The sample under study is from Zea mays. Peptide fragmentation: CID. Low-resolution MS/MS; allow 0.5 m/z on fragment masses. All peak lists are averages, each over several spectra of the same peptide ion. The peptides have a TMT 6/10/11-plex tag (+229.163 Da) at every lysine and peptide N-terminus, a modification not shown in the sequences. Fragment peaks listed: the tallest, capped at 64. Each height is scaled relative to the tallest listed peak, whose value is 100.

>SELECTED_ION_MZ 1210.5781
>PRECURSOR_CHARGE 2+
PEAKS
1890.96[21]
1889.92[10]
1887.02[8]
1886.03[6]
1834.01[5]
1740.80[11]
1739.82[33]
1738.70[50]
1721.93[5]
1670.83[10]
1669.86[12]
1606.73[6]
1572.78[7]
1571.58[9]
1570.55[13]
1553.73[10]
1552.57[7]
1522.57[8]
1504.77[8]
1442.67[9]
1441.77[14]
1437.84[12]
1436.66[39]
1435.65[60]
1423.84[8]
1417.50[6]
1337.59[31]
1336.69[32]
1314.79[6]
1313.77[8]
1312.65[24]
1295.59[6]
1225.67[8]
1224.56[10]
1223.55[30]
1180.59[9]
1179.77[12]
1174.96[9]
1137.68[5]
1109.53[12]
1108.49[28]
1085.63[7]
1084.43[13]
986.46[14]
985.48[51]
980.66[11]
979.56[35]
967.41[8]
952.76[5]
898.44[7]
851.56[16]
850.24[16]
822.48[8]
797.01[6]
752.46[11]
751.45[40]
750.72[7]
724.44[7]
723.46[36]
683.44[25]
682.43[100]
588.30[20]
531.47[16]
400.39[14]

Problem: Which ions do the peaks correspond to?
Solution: y6 = 682.43, b11 = 1435.65, y9 = 985.48, b14 = 1738.70, b5 = 751.45, b11 13C = 1436.66, a5 = 723.46, b7 = 979.56, b14 13C = 1739.82, b10 = 1336.69, b10 13C = 1337.59, b9 = 1223.55, b8 = 1108.49, y6 13C = 683.44, y12 = 1312.65, b4 = 588.30, b3 = 531.47, b6 = 850.24, b2 = 400.39, y13 = 1441.77, y9 13C = 986.46, y10 = 1084.43, y14 = 1570.55, y15 = 1669.86, b8 13C = 1109.53, b7 13C = 980.66, b5 13C = 752.46, y15 13C = 1670.83, b9 13C = 1224.56, y17 = 1889.92, y14-NH3 = 1553.73, y13 13C = 1442.67, y14 13C = 1571.58, b12-H2O = 1504.77, b15 13C = 1887.02, y12 13C = 1313.77, b12 = 1522.57, a6 = 822.48, y9-H2O = 967.41, y13-H2O = 1423.84, y8 = 898.44, y10 13C = 1085.63, y14-H2O = 1552.57, b15 = 1886.03, y12-NH3 = 1295.59, b13-NH3 = 1606.73, b14-NH3 = 1721.93

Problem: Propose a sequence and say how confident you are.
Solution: GIMGYVEEDLVSTDFTGDSR (0.99)

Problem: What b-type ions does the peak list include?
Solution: b2, b3, b4, b5, b6, b7, b8, b9, b10, b11, b12, b14 and b15.

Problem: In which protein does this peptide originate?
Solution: Glyceraldehyde-3-phosphate dehydrogenase 2, cytosolic (GAPC2, Q09054), residues 274 to 293.

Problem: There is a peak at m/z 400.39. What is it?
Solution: Peak m/z 400.39 -> b2: the first 2 residues (GI), charge 1+.